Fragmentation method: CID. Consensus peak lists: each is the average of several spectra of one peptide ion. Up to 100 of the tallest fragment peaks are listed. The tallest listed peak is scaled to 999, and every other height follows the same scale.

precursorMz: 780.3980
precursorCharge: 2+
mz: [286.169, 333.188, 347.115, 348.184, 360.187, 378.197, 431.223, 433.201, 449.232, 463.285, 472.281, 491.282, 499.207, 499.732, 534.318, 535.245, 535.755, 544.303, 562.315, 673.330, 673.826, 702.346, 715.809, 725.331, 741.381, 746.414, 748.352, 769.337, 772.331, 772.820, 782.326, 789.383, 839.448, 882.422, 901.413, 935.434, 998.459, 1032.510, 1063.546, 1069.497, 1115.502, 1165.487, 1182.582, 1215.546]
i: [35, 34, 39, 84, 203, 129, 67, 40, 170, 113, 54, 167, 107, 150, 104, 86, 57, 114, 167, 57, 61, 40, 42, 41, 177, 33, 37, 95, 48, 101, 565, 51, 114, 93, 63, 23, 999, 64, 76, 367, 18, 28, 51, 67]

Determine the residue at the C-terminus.
R, that is, arginine.

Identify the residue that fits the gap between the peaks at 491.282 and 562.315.
It works out to 71.033, which fits alanine (A) (residue mass 71.037).

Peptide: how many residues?
It contains 14 residues.

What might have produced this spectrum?
  LTYIAPC[Carbamidomethyl]PGDLPSR (confidence 0.99)

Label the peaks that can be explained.
348.184,internal-YIA
360.187,b3-H2O
378.197,b3
449.232,internal-TYIA
463.285,a4
472.281,y4
491.282,b4
499.732,y9(2+)
534.318,a5
535.245,y10(2+)
535.755,y10(2+)+i
544.303,b5-H2O
562.315,b5
673.330,y12(2+)
673.826,y12(2+)+i
741.381,y7
901.413,y8
998.459,y9
1069.497,y10
1182.582,y11

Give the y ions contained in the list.
y4, y7, y8, y9, y10, y11 and y12.